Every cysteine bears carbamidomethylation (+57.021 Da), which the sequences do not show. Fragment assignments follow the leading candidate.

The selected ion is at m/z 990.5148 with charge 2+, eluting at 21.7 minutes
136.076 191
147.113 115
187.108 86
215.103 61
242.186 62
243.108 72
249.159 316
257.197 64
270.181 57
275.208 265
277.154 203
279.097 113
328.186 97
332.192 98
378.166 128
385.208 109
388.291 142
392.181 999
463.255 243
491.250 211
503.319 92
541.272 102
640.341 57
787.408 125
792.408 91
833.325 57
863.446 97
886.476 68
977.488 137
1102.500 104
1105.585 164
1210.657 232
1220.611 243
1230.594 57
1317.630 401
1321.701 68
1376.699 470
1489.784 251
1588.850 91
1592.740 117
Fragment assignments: 136.08 = Imm-Y, 147.11 = y1, 187.11 = int DV-CO, 215.10 = int DV, 242.19 = int IK, 249.16 = a2, 257.20 = y2-H2O, 270.18 = int VLG, 275.21 = y2, 277.15 = b2, 279.10 = int YD, 328.19 = int DVL, 378.17 = int YDV, 385.21 = int DVLG, 388.29 = y3, 392.18 = b3, 463.26 = a4, 491.25 = b4, 503.32 = y4, 792.41 = y7, 863.45 = y8, 977.49 = y9, 1105.59 = y10, 1220.61 = y11, 1376.70 = y13, 1489.78 = y14, 1588.85 = y15, 1592.74 = b15
Sequence: LYDVLGVDKNASSDDIKK, very strong
Modifications: none
Chemical formula: C86H142N22O31
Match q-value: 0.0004
From protein: DnaJ protein, putative (PF3D7_0629200, C6KTC7)
Organism: Plasmodium falciparum
Observed mass: 1979.015 Da
Order not shown by the fragments: L1-Y2, G6-V7, S12-D14

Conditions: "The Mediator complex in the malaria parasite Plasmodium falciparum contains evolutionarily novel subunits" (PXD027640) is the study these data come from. Sample: Plasmodium falciparum 3D7. The study asks whether Plasmodium falciparum has a Mediator complex. It identifies interaction partners of the conserved Mediator subunit PfMed31 by co-immunoprecipitation of HA-tagged PfMed31 from parasites, followed by mass spectrometry. Only one pull-down run is deposited. Sample details: strain: 3D7; genotype: PfMed31 HA-tagged; treatment: bait: PfMed31-HA. The sample was digested using trypsin. Mass spectrometer: Q Exactive.